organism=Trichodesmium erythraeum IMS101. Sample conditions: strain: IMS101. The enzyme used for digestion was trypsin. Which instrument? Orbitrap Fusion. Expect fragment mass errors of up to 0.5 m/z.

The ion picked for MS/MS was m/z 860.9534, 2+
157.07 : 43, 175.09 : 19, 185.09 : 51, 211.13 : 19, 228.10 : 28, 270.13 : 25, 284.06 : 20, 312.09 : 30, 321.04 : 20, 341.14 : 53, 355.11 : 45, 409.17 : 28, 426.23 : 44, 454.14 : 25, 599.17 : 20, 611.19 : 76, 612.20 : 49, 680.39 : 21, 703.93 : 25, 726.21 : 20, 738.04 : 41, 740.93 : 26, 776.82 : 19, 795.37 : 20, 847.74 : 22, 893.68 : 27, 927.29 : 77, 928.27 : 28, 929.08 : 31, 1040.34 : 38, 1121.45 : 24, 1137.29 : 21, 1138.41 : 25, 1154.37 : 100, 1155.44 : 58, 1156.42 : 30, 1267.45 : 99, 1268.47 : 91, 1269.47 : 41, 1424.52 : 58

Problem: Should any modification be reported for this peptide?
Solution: None.

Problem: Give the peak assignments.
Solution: {"y1": 175.09, "y4": 611.19, "y5": 726.21, "y7": 927.29, "y8": 1040.34, "y9": 1154.37, "y10": 1267.45, "b2": 185.09, "b4": 355.11, "b5": 454.14, "y2-NH3": 321.04, "y9-NH3": 1137.29, "a2": 157.07, "a3": 270.13, "a5": 426.23, "y7 M+1": 928.27, "y9 M+1": 1155.44, "y10 M+1": 1268.47}

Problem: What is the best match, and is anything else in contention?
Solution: AILGVINLSNDSWYR - very strong, 99%